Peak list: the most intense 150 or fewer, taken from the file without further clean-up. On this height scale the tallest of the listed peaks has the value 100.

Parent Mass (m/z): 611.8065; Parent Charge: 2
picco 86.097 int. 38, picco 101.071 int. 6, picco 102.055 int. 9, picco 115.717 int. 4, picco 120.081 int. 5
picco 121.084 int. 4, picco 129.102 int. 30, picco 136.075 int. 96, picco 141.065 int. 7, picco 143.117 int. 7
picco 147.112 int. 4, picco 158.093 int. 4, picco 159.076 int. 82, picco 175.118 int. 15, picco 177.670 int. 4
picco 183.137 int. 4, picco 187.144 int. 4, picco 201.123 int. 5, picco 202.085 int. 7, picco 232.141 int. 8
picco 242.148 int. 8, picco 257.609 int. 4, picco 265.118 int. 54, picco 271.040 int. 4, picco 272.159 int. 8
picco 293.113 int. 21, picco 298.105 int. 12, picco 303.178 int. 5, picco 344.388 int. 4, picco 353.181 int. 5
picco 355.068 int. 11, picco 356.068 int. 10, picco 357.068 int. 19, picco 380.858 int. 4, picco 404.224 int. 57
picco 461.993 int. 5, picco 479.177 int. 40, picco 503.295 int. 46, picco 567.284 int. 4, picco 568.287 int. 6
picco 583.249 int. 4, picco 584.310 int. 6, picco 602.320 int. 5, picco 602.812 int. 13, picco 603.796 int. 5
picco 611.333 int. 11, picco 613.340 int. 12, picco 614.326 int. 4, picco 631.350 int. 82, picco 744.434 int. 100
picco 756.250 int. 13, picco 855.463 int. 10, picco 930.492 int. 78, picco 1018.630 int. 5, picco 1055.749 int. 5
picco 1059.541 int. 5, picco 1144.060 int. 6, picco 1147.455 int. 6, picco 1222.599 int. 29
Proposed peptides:
* YEE[Carbamidomethyl]LQVTAGR 0.90
PTMs: carbamidomethylation on E3; Chemical formula: C52H83N15O19; Precursor error: -0.4 ppm; Intensity explained: 67%; Bonds covered: 9 of 9; Protein match: Keratin, type II cytoskeletal 6A (KRT6A, P02538); Location: 360-369; Neutral mass: 1221.598 Da; Order not fixed by the main ion series: none
Fragment ions: 744.434 y7; 136.075 Y immonium; 631.350 y6; 930.492 y8; 404.224 y4; 265.118 a2; 503.295 y5; 479.177 b3; 86.097 L/I immonium; 1222.599 p; 293.113 b2; 175.118 y1; 102.055 E immonium; 232.141 y2; 242.148 internal-LQ; 272.159 internal-VTA; 101.071 Q immonium; 1059.541 y9; 201.123 internal-VT; 303.178 y3; 614.326 y6-NH3; 158.093 y1-NH3

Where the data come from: Derived from Arabidopsis thaliana. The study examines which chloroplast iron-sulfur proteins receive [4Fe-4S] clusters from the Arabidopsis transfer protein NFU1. Conditions of this sample: material: seedlings; time: 14 days; extract: anti-GFP co-immunoprecipitate. The enzyme used for digestion was trypsin. Analysis was carried out on Q Exactive. Fragment peaks have been charge-reduced to 1+ wherever their charge could be determined.